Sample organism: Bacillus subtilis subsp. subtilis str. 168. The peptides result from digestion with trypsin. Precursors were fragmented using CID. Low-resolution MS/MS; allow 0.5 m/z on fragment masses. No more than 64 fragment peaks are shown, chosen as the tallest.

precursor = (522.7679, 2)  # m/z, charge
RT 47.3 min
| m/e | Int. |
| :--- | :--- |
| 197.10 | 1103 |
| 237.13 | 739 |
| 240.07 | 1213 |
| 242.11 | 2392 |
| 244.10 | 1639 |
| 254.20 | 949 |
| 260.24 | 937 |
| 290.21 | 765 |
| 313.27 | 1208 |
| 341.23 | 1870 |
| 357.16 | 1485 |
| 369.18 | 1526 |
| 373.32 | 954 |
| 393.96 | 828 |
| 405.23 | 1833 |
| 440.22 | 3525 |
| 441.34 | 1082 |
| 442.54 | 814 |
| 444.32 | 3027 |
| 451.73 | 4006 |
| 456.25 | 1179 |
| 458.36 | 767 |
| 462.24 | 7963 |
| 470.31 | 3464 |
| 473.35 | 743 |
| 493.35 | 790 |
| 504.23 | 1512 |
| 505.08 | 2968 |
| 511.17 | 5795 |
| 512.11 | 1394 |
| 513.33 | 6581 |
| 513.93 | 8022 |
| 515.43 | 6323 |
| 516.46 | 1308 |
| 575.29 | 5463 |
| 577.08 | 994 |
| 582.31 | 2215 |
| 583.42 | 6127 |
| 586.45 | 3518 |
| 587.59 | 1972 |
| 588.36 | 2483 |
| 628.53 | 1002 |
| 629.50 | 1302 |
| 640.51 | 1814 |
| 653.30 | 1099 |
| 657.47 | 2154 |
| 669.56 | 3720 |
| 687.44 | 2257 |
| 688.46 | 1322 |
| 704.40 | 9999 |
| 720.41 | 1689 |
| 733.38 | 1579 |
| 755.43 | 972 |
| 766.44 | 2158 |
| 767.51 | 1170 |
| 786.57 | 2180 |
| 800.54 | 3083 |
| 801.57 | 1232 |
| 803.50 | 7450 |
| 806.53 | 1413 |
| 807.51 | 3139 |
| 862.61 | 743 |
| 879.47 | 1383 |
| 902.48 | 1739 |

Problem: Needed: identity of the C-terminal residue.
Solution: R, arginine.

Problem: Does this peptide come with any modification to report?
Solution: The answer is no.

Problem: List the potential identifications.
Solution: {"AAVVEIGDDR": "99%"}

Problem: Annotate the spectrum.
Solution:
| m/z | ion |
|---|---|
| 242.11 | b3 |
| 290.21 | y2 |
| 313.27 | a4 |
| 341.23 | b4 |
| 405.23 | y3 |
| 451.73 | y8++ |
| 462.24 | y4 |
| 470.31 | b5 |
| 513.93 | precursor-H2O++ |
| 575.29 | y5 |
| 583.42 | b6 |
| 640.51 | b7 |
| 704.40 | y6 |
| 755.43 | b8 |
| 803.50 | y7 |
| 902.48 | y8 |

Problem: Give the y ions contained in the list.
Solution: y2, y3, y4, y5, y6, y7 and y8.

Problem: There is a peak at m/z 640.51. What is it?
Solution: The peak at m/z 640.51 comes from b7, that is, the first 7 residues (AAVVEIG), charge 1+.

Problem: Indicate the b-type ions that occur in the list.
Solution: b3, b4, b5, b6, b7 and b8.